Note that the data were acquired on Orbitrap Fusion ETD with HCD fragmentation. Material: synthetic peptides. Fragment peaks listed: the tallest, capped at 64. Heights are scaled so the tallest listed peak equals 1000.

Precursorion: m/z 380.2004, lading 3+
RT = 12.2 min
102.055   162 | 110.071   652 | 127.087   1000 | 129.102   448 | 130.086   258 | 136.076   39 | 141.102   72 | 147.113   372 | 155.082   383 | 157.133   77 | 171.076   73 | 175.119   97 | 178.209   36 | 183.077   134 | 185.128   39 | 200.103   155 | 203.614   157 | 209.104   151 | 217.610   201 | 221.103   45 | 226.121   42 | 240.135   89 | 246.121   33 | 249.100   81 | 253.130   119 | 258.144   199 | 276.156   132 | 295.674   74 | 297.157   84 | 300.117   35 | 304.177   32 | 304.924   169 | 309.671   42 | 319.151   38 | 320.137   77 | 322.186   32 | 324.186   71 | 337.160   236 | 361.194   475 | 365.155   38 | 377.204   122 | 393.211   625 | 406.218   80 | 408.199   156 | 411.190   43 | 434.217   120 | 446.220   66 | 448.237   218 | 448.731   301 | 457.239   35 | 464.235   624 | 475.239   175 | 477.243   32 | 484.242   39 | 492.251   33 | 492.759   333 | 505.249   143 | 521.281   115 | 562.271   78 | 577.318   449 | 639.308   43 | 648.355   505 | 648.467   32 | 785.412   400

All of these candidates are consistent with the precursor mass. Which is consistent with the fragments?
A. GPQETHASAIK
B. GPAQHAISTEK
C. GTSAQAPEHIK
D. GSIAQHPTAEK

GPAQHAISTEK (B). Counting the matched b and y ions gives 3 for A, 14 for B, 1 for C and 5 for D.

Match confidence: firm
Peak annotations: immonium E 102.055; immonium H 110.071; a2 127.087; y1-H2O 129.102; y1-NH3 130.086; y1 147.113; b2 155.082; internal AI-CO 157.133; internal AI 185.128; internal AQ 200.103; internal HA 209.104; b3 226.121; b5 2+ 246.121; y2-H2O 258.144; y2 276.156; internal PAQ 297.157; internal HAI 322.186; internal AQH 337.160; y10 3+ 361.194; y3 377.204; y7 2+ 393.211; internal AQHA 408.199; internal PAQH 434.217; y4-H2O 446.220; y8-H2O 2+ 448.237; y8-NH3 2+ 448.731; y8 2+ 457.239; y4 464.235; y9-NH3 2+ 484.242; y9 2+ 492.759; internal PAQHA 505.249; b6 562.271; y5 577.318; y6 648.355; y7 785.412